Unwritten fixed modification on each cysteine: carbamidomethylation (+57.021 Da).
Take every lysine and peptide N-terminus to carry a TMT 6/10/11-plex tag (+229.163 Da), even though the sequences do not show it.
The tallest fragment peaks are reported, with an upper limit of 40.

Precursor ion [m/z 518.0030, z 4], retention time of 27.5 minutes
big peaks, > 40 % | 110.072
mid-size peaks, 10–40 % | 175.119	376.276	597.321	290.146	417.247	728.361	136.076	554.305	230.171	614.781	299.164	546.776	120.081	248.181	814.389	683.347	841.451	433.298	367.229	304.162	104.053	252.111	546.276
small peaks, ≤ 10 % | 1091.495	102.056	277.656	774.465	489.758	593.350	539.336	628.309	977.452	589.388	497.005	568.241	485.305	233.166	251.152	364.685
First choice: HTEMIHNYMEHLER (prob. 99%)
PTMs: only the fixed ones
Formula: C86[13C]4H138N25[15N]O26S2
Monoisotopic mass: 2067.9822 Da
Explained intensity: 74%
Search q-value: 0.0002
Species: Rattus norvegicus
Fragment matches:
* 102.056 = imm E
* 104.053 = imm M
* 110.072 = imm H
* 136.076 = imm Y
* 175.119 = y1
* 230.171 = whole tag
* 251.152 = internal IH
* 252.111 = internal HN
* 277.656 = y4^2+
* 299.164 = b3^2+
* 304.162 = y2
* 364.685 = b4^2+
* 367.229 = b1
* 417.247 = y3
* 489.758 = b6^2+
* 546.776 = b7^2+
* 554.305 = y4
* 597.321 = b3
* 614.781 = y9^2+
* 628.309 = b8^2+
* 683.347 = y5
* 728.361 = b4
* 814.389 = y6
* 841.451 = b5
* 977.452 = y7
* 1091.495 = y8

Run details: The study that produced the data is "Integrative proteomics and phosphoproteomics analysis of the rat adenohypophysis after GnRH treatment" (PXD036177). Organism(s): Rattus norvegicus. Conditions of this sample: material: adenohypophysis; multiplexed conditions: negative control and GnRH (gonadorelin) treated. Proteins were subjected to digestion with trypsin. Instrument and fragmentation method: Q Exactive HF, HCD.